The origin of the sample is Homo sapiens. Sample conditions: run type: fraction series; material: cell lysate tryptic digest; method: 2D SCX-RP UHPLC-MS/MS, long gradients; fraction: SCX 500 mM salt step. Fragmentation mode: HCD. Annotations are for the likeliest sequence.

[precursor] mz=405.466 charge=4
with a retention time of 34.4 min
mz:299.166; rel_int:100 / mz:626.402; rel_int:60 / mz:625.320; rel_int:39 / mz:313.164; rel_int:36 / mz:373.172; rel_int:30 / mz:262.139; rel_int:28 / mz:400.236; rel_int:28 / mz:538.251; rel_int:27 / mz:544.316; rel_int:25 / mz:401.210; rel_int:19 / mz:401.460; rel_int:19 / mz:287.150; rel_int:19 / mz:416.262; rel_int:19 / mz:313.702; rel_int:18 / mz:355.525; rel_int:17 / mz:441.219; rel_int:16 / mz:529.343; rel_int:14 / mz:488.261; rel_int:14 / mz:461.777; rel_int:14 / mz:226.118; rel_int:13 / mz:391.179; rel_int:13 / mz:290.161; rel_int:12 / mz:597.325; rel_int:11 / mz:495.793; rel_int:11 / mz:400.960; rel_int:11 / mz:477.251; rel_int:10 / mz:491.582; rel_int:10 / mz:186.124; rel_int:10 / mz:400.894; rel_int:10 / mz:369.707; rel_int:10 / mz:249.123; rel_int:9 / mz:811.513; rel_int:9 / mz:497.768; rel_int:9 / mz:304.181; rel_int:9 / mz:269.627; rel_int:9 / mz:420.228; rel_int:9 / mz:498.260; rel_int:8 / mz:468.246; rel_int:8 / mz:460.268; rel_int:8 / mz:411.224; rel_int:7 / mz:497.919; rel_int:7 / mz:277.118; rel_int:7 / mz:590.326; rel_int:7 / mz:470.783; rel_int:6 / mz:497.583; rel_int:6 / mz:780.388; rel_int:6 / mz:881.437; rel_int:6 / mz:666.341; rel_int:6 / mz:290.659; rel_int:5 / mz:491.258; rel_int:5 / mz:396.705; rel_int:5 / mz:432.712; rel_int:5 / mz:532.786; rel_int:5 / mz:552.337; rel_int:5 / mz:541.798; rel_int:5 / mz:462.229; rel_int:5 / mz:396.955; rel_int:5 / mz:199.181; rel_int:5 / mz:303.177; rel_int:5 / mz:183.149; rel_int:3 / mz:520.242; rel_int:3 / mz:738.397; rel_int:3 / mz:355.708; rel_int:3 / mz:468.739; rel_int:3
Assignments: y(2) = 262.139; y(3) = 391.179; y(4) = 538.251; y(4)^2 = 269.627; y(5) = 666.341; y(6) = 780.388; y(7) = 881.437; y(7)^2 = 441.219; y(8)^2 = 497.768; y(12)^3 = 491.258; b(2) = 304.181; b(4) = 488.261; b(5) = 625.320; b(5)^2 = 313.164; b(6) = 738.397; b(6)^2 = 369.707; b(7)^2 = 420.228; b(8)^2 = 477.251; b(12)^3 = 491.582; y(3)-H2O = 373.172; y(4)-H2O = 520.242; y(7)-NH3^2 = 432.712; b(2)-NH3 = 287.150; b(7)-H2O^2 = 411.224; b(8)-H2O^2 = 468.246; b(8)-NH3^2 = 468.739; b(9)-NH3^2 = 532.786; a(4) = 460.268; a(5) = 597.325; prec-H2O^4 = 400.960; prec-NH3^4 = 401.210; internal FE-CO = 249.123; internal FE = 277.118; prec-NH3^4 isotope = 401.460
Likeliest peptide: FRPSHLTNKFEDK
Confidence: secure, 99%
Mods: none
Molecular formula: C73H111N21O21
Theoretical neutral mass: 1617.8263 Da
Share of listed intensity explained: 49%
Organism: Homo sapiens
Residues whose order the peaks leave open: P3-S4